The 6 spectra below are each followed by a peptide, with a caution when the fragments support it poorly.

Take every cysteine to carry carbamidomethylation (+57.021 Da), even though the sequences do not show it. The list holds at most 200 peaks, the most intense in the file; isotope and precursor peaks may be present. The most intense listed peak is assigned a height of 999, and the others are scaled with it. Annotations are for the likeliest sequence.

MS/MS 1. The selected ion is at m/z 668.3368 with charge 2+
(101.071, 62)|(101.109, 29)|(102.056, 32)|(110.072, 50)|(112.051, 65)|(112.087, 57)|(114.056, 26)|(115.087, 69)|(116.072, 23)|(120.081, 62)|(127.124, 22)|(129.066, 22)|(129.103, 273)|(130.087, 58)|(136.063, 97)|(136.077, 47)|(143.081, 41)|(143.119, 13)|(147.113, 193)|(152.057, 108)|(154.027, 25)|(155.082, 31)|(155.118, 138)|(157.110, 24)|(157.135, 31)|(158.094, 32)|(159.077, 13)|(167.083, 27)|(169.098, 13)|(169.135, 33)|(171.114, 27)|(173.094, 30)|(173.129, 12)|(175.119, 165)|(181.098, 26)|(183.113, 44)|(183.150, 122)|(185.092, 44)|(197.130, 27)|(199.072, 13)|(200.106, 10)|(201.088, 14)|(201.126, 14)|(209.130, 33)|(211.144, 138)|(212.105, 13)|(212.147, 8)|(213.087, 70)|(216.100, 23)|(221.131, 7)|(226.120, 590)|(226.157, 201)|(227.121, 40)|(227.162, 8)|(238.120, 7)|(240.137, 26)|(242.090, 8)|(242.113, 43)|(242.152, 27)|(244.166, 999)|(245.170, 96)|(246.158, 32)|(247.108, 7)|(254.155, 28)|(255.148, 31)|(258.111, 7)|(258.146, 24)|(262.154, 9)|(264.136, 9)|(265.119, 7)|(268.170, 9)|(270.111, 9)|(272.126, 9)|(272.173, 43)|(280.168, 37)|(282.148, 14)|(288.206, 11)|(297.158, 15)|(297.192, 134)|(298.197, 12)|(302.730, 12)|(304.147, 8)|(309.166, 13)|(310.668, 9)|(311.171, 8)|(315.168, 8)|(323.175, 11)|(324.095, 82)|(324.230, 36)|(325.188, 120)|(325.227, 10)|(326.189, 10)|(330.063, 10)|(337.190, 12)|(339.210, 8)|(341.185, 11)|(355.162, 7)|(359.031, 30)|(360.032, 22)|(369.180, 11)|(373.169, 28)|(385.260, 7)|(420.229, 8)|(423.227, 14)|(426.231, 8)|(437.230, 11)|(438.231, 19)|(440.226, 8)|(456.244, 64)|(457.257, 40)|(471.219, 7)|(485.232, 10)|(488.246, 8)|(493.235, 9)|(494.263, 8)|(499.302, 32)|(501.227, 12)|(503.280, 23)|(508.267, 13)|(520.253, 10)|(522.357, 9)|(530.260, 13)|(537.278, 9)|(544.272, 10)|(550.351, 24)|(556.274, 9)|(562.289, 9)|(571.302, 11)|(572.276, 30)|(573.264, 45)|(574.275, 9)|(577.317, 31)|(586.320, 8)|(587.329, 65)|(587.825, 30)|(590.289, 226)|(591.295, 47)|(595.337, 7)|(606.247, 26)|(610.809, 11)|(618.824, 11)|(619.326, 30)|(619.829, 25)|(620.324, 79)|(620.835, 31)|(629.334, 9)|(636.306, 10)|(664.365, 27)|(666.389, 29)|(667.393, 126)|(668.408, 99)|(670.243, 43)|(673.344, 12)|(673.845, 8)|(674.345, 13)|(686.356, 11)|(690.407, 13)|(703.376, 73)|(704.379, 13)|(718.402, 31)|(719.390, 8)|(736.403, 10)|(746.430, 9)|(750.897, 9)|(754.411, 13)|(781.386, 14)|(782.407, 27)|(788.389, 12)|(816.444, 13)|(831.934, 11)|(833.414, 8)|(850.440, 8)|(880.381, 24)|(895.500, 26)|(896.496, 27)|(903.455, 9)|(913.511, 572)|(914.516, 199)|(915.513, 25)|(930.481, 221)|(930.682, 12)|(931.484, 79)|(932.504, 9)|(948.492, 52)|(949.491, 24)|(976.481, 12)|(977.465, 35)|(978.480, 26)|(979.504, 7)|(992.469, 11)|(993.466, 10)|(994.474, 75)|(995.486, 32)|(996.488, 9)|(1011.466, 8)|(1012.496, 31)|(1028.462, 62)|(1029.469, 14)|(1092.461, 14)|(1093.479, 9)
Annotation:
| m/z | ion |
|---|---|
| 175.119 | y1+ |
| 493.235 | y5+ |
| 590.289 | y6+ |
| 703.376 | y7+ |
| 816.444 | y8+ |
| 913.511 | y9+ |
| 457.257 | y9++ |
| 143.081 | b2+ |
| 324.095 | b3+ |
| 930.481 | b9+ |
| 157.110 | y1-H2O+ |
| 158.094 | y1-NH3+ |
| 572.276 | y6-H2O+ |
| 573.264 | y6-NH3+ |
| 686.356 | y7-NH3+ |
| 895.500 | y9-H2O+ |
| 896.496 | y9-NH3+ |
| 226.120 | b3-H3PO4+ |
| 325.188 | b4-H3PO4+ |
| 115.087 | a2+ |
| 272.126 | internal-PSS |
| 324.230 | internal-PIL |
| 112.087 | imm. R-NH3 |
| 227.121 | b3-H3PO4+ isotope |
| 326.189 | b4-H3PO4+ isotope |
| 591.295 | y6+ isotope |
| 704.379 | y7+ isotope |
| 914.516 | y9+ isotope |
| 915.513 | y9+ 2nd isotope |
| 931.484 | b9+ isotope |
Sequence: AAT[+79.9663]VPILPSSSGR, near certain, 99%
Elemental formula: C54H95N16O21P
Matched intensity: 33%
Cleavages seen: 9 of 12
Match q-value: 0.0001
Species: Neurospora crassa

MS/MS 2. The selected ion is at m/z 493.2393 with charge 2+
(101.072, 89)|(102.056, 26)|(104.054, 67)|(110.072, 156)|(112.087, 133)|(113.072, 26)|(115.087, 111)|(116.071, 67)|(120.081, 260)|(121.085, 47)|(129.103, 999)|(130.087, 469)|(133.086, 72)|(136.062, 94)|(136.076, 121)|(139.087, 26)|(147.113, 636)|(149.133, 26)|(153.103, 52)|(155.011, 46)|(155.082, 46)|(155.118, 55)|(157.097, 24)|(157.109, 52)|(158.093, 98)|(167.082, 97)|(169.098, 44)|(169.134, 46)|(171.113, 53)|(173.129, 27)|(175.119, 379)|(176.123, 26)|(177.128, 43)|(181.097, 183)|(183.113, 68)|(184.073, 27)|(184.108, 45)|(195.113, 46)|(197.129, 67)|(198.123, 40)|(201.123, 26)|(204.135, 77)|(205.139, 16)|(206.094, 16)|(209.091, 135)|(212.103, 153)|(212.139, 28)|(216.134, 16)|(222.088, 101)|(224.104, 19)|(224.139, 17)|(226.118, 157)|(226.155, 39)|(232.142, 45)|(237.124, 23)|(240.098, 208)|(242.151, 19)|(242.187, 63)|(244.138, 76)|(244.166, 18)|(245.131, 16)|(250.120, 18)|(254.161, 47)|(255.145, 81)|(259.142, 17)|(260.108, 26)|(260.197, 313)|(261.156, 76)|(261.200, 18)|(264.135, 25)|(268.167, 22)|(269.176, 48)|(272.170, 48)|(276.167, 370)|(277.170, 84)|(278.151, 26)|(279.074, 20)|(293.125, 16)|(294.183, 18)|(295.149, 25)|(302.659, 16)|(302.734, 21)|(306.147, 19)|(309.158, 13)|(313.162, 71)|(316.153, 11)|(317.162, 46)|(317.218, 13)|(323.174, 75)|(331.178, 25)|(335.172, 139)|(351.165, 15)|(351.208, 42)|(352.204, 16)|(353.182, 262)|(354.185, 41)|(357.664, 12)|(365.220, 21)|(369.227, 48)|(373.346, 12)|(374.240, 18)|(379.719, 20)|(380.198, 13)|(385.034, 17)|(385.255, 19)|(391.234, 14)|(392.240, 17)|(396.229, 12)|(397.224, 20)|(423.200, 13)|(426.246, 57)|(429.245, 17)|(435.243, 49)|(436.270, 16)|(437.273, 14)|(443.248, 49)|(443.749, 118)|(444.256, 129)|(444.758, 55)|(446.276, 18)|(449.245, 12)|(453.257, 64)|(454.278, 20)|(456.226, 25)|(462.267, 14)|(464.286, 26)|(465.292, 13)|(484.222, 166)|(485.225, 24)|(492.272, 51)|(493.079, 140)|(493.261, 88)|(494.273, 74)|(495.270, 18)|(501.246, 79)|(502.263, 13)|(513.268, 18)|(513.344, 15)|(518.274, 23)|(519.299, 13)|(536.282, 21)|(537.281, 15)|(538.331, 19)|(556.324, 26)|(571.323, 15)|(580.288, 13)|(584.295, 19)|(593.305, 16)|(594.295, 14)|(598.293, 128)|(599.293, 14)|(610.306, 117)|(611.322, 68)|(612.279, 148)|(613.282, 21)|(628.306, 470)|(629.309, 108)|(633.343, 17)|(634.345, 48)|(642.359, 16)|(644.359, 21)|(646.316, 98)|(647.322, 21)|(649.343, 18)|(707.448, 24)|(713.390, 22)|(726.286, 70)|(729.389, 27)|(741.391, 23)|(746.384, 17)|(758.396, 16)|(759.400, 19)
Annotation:
| m/z | ion |
|---|---|
| 147.113 | y1+ |
| 260.197 | y2+ |
| 244.138 | b2+ |
| 331.178 | b3+ |
| 444.256 | b4+ |
| 726.286 | b6+ |
| 129.103 | y1-H2O+ |
| 130.087 | y1-NH3+ |
| 242.187 | y2-H2O+ |
| 644.359 | y6-H3PO4+ |
| 313.162 | b3-H2O+ |
| 426.246 | b4-H2O+ |
| 628.306 | b6-H3PO4+ |
| 741.391 | b7-H3PO4+ |
| 112.087 | imm. R-NH3 |
| 261.200 | y2+ isotope |
| 629.309 | b6-H3PO4+ isotope |
Sequence: RSSLS[+79.9663]DLK, very likely, 95%
Elemental formula: C37H69N12O17P
Matched intensity: 31%
Cleavages seen: 5 of 7
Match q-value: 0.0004
Species: Neurospora crassa

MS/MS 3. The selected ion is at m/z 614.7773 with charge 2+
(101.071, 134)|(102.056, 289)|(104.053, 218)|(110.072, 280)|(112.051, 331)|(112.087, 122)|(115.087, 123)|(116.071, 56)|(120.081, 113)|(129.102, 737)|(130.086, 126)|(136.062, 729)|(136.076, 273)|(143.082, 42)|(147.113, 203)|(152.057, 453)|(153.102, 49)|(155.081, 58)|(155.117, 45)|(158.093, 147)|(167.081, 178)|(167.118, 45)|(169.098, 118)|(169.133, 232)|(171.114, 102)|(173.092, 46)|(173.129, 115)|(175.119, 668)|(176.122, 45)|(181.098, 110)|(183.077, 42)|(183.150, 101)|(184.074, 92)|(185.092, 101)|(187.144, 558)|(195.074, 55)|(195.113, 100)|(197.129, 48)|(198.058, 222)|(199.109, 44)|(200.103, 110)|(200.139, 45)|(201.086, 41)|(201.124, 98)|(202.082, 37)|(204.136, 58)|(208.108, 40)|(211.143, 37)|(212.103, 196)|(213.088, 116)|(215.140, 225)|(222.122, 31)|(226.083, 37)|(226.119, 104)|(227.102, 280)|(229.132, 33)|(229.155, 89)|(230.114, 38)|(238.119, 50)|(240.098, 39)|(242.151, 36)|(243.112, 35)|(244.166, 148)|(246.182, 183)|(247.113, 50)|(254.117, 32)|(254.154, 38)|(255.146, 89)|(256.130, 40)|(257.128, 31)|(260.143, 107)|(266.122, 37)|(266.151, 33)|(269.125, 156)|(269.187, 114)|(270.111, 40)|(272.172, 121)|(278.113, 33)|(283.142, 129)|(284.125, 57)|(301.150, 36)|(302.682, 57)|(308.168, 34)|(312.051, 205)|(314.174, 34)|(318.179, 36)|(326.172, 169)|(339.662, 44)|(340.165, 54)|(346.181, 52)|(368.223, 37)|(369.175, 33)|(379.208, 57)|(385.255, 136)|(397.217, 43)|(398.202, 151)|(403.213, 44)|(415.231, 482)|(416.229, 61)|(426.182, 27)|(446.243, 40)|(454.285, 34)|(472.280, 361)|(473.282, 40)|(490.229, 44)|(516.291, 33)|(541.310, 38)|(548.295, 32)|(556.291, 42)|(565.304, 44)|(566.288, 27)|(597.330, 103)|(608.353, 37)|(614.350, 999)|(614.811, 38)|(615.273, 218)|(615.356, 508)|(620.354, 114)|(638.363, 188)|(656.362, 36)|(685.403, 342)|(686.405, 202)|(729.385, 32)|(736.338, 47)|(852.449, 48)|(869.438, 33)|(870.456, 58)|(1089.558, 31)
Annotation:
| m/z | ion |
|---|---|
| 175.119 | y1+ |
| 385.255 | y3+ |
| 736.338 | y6+ |
| 215.140 | b2+ |
| 346.181 | b3+ |
| 158.093 | y1-NH3+ |
| 368.223 | y3-NH3+ |
| 454.285 | y4-H3PO4+ |
| 541.310 | y5-H3PO4+ |
| 638.363 | y6-H3PO4+ |
| 197.129 | b2-H2O+ |
| 187.144 | a2+ |
| 318.179 | a3+ |
| 104.053 | imm. M |
| 112.087 | imm. R-NH3 |
| 176.122 | y1+ isotope |
Sequence: TIMM[+15.9949]PSS[+79.9663]PIR, toss-up, 50%; TIMM[+15.9949]PS[+79.9663]SPIR, toss-up, 50%
Species: Neurospora crassa

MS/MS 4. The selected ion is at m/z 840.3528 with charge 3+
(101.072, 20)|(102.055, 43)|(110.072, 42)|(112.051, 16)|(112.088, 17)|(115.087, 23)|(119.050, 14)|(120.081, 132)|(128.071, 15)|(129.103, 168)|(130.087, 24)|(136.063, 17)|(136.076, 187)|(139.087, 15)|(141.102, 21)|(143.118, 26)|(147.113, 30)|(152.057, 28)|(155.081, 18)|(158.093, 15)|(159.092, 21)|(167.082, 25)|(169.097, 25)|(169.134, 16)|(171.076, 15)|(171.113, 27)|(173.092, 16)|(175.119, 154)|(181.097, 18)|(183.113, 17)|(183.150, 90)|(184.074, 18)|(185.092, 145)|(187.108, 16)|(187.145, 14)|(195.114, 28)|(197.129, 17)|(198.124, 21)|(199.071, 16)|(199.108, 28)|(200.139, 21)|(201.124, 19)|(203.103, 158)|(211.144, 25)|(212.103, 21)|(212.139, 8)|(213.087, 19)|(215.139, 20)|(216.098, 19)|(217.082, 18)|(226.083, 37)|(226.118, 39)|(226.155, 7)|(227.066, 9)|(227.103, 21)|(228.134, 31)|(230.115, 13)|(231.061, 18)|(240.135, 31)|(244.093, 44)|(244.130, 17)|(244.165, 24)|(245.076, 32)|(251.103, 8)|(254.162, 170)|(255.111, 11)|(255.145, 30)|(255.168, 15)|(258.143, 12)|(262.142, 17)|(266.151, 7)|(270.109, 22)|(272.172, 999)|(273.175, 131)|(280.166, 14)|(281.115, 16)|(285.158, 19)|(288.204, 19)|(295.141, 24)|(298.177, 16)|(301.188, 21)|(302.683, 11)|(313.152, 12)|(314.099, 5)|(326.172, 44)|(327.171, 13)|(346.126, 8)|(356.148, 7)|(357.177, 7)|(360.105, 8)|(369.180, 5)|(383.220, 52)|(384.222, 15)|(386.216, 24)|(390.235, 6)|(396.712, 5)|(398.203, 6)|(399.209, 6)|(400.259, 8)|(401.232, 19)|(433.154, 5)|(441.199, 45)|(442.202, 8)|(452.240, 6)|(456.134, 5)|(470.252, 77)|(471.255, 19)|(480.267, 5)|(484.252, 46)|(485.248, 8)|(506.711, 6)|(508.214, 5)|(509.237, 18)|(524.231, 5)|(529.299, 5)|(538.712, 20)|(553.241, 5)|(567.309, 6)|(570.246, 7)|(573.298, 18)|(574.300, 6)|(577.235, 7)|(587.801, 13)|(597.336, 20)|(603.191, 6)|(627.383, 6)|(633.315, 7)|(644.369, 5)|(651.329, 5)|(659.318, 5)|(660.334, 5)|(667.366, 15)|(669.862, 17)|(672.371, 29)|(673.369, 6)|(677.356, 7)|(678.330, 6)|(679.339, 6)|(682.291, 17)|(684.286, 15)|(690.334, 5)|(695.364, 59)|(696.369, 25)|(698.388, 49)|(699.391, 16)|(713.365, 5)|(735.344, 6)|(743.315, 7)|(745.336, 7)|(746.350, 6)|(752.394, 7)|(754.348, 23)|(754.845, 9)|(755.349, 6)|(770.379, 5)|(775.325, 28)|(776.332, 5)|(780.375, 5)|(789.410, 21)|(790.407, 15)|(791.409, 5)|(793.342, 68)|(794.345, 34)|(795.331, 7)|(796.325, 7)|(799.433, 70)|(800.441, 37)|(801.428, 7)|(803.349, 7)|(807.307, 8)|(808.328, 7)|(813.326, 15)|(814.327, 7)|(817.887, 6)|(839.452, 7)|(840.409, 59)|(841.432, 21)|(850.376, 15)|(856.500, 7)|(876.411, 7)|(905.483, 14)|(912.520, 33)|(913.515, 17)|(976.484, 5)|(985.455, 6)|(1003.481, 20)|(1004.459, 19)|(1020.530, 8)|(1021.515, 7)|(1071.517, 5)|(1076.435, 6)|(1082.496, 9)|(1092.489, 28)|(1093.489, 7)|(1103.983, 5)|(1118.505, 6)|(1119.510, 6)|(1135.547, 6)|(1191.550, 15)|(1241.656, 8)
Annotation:
| m/z | ion |
|---|---|
| 147.113 | y1+ |
| 262.142 | y2+ |
| 390.235 | y3+ |
| 633.315 | y5+ |
| 876.411 | y7+ |
| 1092.489 | y9+ |
| 1191.550 | y10+ |
| 660.334 | y11++ |
| 817.887 | y13++ |
| 1004.459 | y16++ |
| 244.130 | b3+ |
| 129.103 | y1-H2O+ |
| 130.087 | y1-NH3+ |
| 187.108 | y3-NH3++ |
| 745.336 | y6-NH3+ |
| 651.329 | y11-H2O++ |
| 226.118 | b3-H2O+ |
| 313.152 | b4-H3PO4+ |
| 813.326 | b14-H2O++ |
| 102.055 | imm. E |
| 159.092 | imm. W |
| 1093.489 | y9+ isotope |
Sequence: SGVS[+79.9663]TEDEWEKVSENENEKDK, long shot, 35%; S[+79.9663]GVSTEDEWEKVSENENEKDK, long shot, 35%; SGVST[+79.9663]EDEWEKVSENENEKDK, long shot, 20%
Species: Neurospora crassa

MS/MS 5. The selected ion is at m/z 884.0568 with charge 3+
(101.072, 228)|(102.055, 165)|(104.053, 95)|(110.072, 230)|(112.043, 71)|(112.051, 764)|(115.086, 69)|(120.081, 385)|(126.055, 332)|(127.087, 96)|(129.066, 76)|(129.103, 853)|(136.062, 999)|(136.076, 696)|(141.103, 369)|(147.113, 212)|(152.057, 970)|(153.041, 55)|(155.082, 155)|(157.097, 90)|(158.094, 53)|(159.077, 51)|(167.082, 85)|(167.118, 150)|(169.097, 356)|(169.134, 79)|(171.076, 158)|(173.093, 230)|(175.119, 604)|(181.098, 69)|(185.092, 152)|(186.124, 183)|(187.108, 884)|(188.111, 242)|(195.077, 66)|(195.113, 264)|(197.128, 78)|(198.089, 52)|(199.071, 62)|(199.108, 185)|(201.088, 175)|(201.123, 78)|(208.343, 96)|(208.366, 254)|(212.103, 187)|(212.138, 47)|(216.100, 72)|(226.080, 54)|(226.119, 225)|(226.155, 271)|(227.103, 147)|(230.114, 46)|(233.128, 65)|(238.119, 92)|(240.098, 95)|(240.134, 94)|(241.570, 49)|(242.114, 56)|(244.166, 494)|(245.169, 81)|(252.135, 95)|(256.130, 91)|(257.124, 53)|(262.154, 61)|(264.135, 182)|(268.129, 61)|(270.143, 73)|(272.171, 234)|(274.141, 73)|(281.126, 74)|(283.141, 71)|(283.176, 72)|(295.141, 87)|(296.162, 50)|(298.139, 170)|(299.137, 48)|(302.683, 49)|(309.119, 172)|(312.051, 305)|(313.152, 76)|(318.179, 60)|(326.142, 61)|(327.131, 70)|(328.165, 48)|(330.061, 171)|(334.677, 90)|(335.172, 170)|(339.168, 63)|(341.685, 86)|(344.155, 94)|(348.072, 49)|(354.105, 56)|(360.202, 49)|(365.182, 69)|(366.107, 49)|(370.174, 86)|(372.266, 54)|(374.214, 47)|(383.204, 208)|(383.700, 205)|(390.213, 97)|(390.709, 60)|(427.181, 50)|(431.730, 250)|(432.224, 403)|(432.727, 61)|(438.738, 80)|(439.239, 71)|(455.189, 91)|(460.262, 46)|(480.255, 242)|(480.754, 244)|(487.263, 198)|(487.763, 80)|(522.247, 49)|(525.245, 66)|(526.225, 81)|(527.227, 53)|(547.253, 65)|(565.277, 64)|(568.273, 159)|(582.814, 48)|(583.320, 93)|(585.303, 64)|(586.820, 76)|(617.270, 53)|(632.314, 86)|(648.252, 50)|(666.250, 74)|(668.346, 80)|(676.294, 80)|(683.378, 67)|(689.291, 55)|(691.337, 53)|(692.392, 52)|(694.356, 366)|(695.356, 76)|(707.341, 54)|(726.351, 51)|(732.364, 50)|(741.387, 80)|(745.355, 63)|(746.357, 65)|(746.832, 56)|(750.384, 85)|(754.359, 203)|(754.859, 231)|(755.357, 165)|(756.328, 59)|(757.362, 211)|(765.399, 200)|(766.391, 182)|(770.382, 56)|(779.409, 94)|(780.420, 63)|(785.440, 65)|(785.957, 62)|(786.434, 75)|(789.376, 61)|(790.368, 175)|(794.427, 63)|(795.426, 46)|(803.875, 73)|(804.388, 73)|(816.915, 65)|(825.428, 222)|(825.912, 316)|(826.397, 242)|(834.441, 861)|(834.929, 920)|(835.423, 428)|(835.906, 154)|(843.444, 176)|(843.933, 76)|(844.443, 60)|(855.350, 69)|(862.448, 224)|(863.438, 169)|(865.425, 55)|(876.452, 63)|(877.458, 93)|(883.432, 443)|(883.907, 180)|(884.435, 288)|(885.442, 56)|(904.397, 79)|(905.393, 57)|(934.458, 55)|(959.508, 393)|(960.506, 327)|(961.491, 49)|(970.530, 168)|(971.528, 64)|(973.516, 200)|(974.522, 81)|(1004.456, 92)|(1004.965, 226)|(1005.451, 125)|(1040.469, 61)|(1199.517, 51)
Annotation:
| m/z | ion |
|---|---|
| 175.119 | y1+ |
| 360.202 | y4+ |
| 668.346 | y7+ |
| 334.677 | y7++ |
| 765.399 | y8+ |
| 383.204 | y8++ |
| 862.448 | y9+ |
| 431.730 | y9++ |
| 959.508 | y10+ |
| 480.255 | y10++ |
| 173.093 | b2+ |
| 354.105 | b3+ |
| 666.250 | b6+ |
| 158.094 | y1-NH3+ |
| 632.314 | y13-NH3++ |
| 155.082 | b2-H2O+ |
| 256.130 | b3-H3PO4+ |
| 568.273 | b6-H3PO4+ |
| 104.053 | imm. M |
| 136.076 | imm. Y |
| 480.754 | y10++ isotope |
| 960.506 | y10+ isotope |
Sequence: TAT[+79.9663]PNTPASTSNM[+15.9949]ASYPPPPPNGAGR, long shot, 25%; TATPNTPASTSNM[+15.9949]AS[+79.9663]YPPPPPNGAGR, long shot, 25%; TATPNT[+79.9663]PASTSNM[+15.9949]ASYPPPPPNGAGR, long shot, 25%; TATPNTPASTSNM[+15.9949]ASY[+79.9663]PPPPPNGAGR, long shot, 5%

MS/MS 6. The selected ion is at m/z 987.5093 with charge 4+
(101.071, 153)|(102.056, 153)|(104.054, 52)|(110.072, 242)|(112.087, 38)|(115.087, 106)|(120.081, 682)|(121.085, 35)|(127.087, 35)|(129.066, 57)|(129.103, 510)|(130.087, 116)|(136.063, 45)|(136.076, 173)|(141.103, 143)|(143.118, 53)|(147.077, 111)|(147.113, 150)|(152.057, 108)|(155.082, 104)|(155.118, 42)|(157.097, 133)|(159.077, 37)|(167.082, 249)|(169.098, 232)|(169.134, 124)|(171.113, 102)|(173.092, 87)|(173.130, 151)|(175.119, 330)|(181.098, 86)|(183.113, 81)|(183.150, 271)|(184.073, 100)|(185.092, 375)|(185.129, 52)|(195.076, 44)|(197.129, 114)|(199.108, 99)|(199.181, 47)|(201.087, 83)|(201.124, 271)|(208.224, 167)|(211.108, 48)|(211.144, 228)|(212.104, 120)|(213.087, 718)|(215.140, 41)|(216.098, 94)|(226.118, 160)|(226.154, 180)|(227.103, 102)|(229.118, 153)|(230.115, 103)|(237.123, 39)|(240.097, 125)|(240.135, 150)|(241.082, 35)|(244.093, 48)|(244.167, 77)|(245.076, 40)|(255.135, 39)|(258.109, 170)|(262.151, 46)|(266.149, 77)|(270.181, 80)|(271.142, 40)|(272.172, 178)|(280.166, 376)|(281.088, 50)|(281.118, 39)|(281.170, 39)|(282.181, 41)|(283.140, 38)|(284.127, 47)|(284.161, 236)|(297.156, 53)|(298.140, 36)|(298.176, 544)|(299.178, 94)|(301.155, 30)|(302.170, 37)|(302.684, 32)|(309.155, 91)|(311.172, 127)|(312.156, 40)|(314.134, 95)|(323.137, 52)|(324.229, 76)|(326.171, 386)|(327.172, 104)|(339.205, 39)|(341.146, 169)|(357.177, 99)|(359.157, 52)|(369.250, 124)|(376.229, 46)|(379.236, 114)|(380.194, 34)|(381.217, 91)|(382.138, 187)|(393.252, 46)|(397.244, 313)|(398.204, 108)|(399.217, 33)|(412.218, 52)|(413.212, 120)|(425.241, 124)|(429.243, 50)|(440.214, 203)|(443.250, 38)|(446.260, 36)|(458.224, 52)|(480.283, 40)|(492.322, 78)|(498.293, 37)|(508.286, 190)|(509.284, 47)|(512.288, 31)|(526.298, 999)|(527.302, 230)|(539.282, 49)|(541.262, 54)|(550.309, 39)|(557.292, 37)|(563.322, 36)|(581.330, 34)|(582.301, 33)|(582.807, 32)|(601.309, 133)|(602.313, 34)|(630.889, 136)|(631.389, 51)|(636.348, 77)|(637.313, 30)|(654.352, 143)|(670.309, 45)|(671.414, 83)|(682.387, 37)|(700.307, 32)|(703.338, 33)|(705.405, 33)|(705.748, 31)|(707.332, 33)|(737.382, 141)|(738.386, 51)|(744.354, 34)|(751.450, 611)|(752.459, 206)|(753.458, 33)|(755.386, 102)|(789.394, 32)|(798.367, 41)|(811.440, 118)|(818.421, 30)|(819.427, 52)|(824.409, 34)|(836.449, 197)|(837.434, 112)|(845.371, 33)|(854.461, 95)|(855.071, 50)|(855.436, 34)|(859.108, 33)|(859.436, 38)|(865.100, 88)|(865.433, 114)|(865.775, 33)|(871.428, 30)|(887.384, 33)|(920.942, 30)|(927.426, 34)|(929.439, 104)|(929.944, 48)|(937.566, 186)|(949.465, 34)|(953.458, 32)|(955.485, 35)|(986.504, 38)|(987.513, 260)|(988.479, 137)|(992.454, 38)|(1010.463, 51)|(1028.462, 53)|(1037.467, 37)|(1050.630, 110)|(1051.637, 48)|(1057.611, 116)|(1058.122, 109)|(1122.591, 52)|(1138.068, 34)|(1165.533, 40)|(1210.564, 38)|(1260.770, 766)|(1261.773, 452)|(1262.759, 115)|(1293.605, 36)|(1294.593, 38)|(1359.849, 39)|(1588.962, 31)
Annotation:
| m/z | ion |
|---|---|
| 147.113 | y1+ |
| 429.243 | y4+ |
| 526.298 | y5+ |
| 751.450 | y7+ |
| 376.229 | y7++ |
| 1050.630 | y10+ |
| 1260.770 | y12+ |
| 630.889 | y12++ |
| 1359.849 | y13+ |
| 1057.611 | y20++ |
| 201.124 | b2+ |
| 382.138 | b3+ |
| 129.103 | y1-H2O+ |
| 130.087 | y1-NH3+ |
| 412.218 | y4-NH3+ |
| 671.414 | y13-H2O++ |
| 183.113 | b2-H2O+ |
| 284.161 | b3-H3PO4+ |
| 381.217 | b4-H3PO4+ |
| 581.330 | b6-H3PO4+ |
| 824.409 | b8-H3PO4+ |
| 953.458 | b9-H3PO4+ |
| 1210.564 | b11-H3PO4+ |
| 173.130 | a2+ |
| 987.513 | precursor++++ |
| 280.166 | internal-PSI-H2O |
| 283.140 | internal-PGQ |
| 298.176 | internal-PSI |
| 314.134 | internal-TPD |
| 324.229 | internal-PIL |
| 326.171 | internal-PDI |
| 341.146 | internal-QET-H2O |
| 357.177 | internal-INE |
| 359.157 | internal-QET |
| 380.194 | internal-PPGQ |
| 397.244 | internal-IVPS |
| 425.241 | internal-PDIV |
| 458.224 | internal-VEQT |
| 541.262 | internal-PSINE |
| 670.309 | internal-PSINEE |
| 101.071 | imm. Q |
| 102.056 | imm. E |
| 281.170 | internal-PSI-H2O isotope |
| 299.178 | internal-PSI isotope |
| 327.172 | internal-PDI isotope |
| 527.302 | y5+ isotope |
| 631.389 | y12++ isotope |
| 752.459 | y7+ isotope |
| 753.458 | y7+ 2nd isotope |
| 1051.637 | y10+ isotope |
| 1058.122 | y20++ isotope |
| 1261.773 | y12+ isotope |
Sequence: SLT[+79.9663]PSINEEQETPDIVPSIVEQTVPILSVPKPPGQK, likely, 70%; S[+79.9663]LTPSINEEQETPDIVPSIVEQTVPILSVPKPPGQK, long shot, 15%
Species: Neurospora crassa

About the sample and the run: The sample originates from Neurospora crassa. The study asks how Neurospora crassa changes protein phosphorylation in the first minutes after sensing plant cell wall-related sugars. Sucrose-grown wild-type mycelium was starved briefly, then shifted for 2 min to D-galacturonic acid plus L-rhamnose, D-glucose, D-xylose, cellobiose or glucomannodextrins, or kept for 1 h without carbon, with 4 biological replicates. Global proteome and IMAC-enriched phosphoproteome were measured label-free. Proteolysis was carried out with trypsin. The mass spectrometer was Q Exactive.